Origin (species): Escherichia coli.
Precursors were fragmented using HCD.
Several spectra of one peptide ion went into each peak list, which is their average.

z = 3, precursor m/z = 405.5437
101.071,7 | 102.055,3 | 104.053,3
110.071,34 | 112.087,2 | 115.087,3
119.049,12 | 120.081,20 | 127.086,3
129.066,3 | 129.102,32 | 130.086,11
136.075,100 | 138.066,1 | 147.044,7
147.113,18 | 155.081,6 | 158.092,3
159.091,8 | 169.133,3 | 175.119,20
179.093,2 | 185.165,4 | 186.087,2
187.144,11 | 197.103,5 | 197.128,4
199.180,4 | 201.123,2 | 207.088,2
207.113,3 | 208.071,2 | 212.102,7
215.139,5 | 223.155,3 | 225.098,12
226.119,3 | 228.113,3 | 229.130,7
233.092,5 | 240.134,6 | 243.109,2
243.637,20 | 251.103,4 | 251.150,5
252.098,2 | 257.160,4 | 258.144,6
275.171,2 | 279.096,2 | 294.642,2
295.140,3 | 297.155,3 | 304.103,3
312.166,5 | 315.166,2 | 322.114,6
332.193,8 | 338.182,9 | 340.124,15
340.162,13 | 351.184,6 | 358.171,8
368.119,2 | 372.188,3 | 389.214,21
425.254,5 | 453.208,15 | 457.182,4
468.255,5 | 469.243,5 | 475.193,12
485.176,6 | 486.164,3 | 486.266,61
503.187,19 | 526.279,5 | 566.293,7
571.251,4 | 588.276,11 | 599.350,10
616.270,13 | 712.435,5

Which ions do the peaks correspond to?
Imm-Q	101.07
Imm-H	110.07
internal-PG-CO	127.09
y1-H2O	129.10
y1-NH3	130.09
Imm-Y	136.08
y1	147.11
internal-PG	155.08
internal-GQ-CO	158.09
internal-GQ	186.09
internal-SH-CO	197.10
internal-SH-H2O	207.09
internal-PGG	212.10
internal-HL-CO	223.16
internal-SH	225.10
internal-GGQ	243.11
y5 2+	243.64
a2	251.10
internal-HL	251.15
b4 2+	252.10
y2-H2O	257.16
y2-NH3	258.14
y2	275.17
b2	279.10
y3-NH3	315.17
internal-DSH-H2O	322.11
y3	332.19
internal-SHL	338.18
internal-DSH	340.12
internal-PGGQ	340.16
y10 3+	351.18
y4-NH3	372.19
y4	389.21
y8 2+	425.25
internal-DSHL	453.21
y5-NH3	469.24
a4	475.19
b4-H2O	485.18
y5	486.27
b4	503.19
y10 2+	526.28
a5	588.28
y6	599.35
b5	616.27
y7	712.44

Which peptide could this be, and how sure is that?
YDSHLLPGGQK
Estimated confidence: very high